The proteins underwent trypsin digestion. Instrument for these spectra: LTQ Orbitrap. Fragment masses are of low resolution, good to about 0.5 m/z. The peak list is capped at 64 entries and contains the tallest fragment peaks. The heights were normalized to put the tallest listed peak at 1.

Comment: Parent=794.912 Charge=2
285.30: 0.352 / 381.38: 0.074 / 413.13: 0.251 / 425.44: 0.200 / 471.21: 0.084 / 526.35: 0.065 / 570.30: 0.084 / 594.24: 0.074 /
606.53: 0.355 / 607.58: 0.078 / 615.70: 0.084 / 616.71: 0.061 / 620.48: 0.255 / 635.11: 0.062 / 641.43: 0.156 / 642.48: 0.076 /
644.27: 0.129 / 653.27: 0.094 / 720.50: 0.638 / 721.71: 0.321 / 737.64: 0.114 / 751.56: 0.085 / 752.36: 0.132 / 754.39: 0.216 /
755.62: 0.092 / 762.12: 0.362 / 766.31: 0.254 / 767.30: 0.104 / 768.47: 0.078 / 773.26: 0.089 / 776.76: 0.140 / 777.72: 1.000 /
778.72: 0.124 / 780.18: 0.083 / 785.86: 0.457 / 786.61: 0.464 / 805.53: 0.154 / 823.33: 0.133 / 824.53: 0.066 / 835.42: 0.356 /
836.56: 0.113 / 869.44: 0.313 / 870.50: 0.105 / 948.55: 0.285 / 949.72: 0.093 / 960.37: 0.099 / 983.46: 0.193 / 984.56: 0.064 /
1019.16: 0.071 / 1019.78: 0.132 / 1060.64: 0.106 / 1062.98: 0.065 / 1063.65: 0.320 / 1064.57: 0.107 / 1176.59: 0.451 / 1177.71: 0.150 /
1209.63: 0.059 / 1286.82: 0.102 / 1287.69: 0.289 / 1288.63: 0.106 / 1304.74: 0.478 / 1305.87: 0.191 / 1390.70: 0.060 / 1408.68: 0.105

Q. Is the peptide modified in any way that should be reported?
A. Yes. What should be reported: oxidation on M7 and oxidation on M8.

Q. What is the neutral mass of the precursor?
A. The expression (m/z − 1.00728) × 2 evaluates to 1587.809 Da.

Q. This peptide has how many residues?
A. 13 residues in total.

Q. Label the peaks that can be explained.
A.
  413.13 y3 or b4
  641.43 y5
  642.48 y5 M+1
  785.86 prec-H2O^2+
  948.55 b8
  949.72 b8 M+1
  1063.65 y8 or b9
  1176.59 y9
  1177.71 y9 M+1
  1287.69 b11-H2O

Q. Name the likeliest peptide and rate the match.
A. LLEGLKM[Oxidation]M[Oxidation]DLEHK 0.90